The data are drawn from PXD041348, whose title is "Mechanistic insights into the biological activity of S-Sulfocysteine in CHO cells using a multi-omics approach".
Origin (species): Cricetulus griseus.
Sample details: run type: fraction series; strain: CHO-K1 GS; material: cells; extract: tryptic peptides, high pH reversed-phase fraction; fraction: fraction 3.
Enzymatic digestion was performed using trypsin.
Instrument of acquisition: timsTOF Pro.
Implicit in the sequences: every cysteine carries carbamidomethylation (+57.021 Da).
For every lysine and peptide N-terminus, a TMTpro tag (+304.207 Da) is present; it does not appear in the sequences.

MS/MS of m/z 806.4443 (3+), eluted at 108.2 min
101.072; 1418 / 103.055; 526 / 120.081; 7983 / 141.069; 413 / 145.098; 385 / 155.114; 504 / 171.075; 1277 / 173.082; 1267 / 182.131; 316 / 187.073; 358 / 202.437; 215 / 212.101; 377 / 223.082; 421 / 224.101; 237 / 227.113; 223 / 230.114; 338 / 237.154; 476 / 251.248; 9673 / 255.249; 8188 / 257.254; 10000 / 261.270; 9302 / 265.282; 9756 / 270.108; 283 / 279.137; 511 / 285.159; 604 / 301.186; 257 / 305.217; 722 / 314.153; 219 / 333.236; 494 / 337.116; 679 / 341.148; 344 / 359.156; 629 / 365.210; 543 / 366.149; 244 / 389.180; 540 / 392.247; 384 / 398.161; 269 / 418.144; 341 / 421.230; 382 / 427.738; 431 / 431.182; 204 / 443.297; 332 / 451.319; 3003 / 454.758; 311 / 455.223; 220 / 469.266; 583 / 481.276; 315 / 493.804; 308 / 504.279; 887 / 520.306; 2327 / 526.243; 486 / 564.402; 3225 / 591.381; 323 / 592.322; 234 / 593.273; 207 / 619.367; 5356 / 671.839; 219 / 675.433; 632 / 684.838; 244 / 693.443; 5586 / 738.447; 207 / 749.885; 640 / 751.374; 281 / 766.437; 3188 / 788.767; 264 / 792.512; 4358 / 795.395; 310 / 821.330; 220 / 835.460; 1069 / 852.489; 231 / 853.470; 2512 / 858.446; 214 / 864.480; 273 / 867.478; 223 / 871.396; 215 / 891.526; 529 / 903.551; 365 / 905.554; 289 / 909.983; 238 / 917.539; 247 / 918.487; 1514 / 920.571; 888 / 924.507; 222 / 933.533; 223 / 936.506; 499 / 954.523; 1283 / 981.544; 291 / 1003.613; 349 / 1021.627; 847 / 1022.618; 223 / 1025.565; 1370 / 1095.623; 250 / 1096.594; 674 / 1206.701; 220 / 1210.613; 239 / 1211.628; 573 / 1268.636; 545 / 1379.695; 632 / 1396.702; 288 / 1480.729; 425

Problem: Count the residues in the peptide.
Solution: Number of residues: 17.

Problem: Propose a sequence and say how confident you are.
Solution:
  SQVFSTAADGQTQVEIK - confident

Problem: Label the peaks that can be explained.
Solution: Q immonium (101.072), F immonium (120.081), internal TAAD (359.156), b1 (392.247), y1 (451.319), b2 (520.306), y2 (564.402), a3 (591.381), b3 (619.367), y3-H2O (675.433), y3 (693.443), a4 (738.447), b4 (766.437), y4 (792.512), b5-H2O (835.460), b5 (853.470), y5-NH3 (903.551), y5 (920.571), b6-H2O (936.506), b6 (954.523), y6-H2O (1003.613), y6 (1021.627), b7 (1025.565), b8 (1096.594), y8 (1206.701), b9 (1211.628), b10 (1268.636), b11-NH3 (1379.695), b11 (1396.702), b12-NH3 (1480.729)

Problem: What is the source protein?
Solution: Stress-70 protein, mitochondrial (HSPA9, O35501), residues 469 to 485 (not unique: other genes encoding it, 1).

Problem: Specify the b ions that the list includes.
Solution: b1, b2, b3, b4, b5, b6, b7, b8, b9, b10 and b11.

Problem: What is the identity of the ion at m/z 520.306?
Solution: m/z 520.306 is due to b2, that is, the first 2 residues (SQ), charge 1+.